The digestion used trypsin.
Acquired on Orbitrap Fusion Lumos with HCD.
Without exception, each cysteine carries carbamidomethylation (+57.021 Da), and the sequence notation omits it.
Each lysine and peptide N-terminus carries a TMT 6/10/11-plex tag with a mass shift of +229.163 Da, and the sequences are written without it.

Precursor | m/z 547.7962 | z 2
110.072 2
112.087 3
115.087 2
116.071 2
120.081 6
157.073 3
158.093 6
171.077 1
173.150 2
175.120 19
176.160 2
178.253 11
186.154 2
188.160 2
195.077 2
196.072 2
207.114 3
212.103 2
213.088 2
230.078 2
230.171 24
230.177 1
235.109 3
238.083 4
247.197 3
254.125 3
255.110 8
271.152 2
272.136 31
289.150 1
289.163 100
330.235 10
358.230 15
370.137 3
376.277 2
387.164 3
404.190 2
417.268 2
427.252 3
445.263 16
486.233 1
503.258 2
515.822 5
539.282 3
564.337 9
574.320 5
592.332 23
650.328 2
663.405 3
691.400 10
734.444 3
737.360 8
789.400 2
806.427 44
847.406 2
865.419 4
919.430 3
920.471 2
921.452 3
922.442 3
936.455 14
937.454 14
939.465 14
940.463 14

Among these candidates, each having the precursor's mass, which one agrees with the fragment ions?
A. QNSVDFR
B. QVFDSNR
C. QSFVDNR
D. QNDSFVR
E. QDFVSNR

It's C: QSFVDNR.

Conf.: almost certain, 99%
Annotated peaks: y1 (175.120), y2 (289.163), y3 (404.190), y4 (503.258), y5 (650.328), y6 (737.360), b1 (358.230), b2 (445.263), b3 (592.332), b4 (691.400), b5 (806.427), b6 (920.471), y1-NH3 (158.093), y2-H2O (271.152), y2-NH3 (272.136), y3-NH3 (387.164), y4-NH3 (486.233), b2-H2O (427.252), b3-H2O (574.320), b5-NH3 (789.400), a1 (330.235), a2 (417.268), a3 (564.337), a4 (663.405), precursor-NH3++ (539.282), SF-CO internal (207.114), DN internal (230.078), SF internal (235.109), Imm-R-NH3 (112.087), Imm-F (120.081), whole tag (230.171)